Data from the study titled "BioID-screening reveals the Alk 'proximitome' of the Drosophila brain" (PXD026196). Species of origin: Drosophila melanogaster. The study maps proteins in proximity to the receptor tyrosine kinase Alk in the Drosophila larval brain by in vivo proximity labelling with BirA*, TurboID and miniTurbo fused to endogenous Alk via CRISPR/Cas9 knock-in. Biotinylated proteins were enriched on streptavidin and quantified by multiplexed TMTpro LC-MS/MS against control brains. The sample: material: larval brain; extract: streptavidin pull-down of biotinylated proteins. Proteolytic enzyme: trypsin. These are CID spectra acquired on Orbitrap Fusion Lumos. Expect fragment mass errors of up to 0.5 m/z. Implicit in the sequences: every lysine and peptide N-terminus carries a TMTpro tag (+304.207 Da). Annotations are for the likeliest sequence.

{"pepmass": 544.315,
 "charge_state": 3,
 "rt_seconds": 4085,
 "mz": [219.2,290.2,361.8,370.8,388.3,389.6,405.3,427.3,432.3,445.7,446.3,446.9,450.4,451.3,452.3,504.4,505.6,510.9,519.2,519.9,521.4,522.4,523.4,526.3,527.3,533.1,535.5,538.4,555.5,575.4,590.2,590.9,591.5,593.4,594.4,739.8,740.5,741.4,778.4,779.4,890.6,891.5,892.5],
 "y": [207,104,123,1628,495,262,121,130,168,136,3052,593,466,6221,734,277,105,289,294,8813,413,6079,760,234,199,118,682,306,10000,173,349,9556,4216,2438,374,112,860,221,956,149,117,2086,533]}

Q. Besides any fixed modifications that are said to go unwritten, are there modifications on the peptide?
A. No, none.

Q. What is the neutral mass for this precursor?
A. The m/z less the proton mass (1.00728), all multiplied by 3, is 1629.923 Da.

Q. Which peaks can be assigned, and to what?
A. {"y1": 451.3, "y2": 522.4, "y3": 593.4, "y4": 740.5, "y4²⁺": 370.8, "b5": 778.4, "b6": 891.5, "b6²⁺": 446.3, "b7²⁺": 519.9, "b8²⁺": 555.5, "b9²⁺": 590.9, "y2-H2O": 504.4, "b7-H2O²⁺": 510.9, "p-H2O³⁺": 538.4, "y1 M+1": 452.3, "y2-H2O M+1": 505.6, "y2 M+1": 523.4, "y3 M+1": 594.4, "y4 M+1": 741.4, "b5 M+1": 779.4, "b6 M+1": 892.5}

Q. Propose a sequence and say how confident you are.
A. TGEADIFAAK - 0.99

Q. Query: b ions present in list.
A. b5, b6, b7, b8 and b9.

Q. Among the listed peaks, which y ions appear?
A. y1, y2, y3 and y4.